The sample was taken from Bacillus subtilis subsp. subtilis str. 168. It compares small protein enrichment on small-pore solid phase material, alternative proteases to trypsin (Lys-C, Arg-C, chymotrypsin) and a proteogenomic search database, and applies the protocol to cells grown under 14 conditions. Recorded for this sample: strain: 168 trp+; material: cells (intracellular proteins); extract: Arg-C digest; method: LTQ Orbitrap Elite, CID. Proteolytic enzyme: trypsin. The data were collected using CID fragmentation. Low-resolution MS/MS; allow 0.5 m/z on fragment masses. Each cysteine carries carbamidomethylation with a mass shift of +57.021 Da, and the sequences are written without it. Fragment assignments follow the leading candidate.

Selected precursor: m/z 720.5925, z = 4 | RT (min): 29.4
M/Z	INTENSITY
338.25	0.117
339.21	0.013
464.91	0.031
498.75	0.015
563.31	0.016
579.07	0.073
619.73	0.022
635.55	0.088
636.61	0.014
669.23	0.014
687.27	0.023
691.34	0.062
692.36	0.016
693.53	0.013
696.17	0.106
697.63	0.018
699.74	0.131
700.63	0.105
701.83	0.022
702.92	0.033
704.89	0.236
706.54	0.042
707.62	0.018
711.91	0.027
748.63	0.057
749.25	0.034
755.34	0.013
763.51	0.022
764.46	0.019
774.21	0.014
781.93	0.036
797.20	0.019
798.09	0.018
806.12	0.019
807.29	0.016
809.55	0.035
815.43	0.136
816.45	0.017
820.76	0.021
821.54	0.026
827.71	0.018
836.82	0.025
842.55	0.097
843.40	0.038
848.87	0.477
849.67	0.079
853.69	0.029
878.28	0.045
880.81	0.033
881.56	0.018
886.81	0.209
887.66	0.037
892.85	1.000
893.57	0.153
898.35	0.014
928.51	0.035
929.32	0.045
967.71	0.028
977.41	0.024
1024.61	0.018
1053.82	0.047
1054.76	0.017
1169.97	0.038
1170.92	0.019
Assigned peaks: 338.25 is y2; 464.91 is y7²⁺; 635.55 is y10²⁺; 699.74 is y11²⁺; 763.51 is y12²⁺; 815.43 is y6; 816.45 is y6 M+1; 848.87 is y21³⁺; 878.28 is y14²⁺; 1053.82 is y17²⁺
Interpretation: GMM[+15.9949]TTVHSYTNDQQILDLPHKDYR
Posterior probability: 0.55
Lower-ranked matches: GM[+15.9949]MTTVHSYTNDQQILDLPHKDYR 0.45
Localization is not certain.
Protein: Glyceraldehyde-3-phosphate dehydrogenase 1 (gapA, P09124)
Protein positions: 173-196
Organism: Bacillus subtilis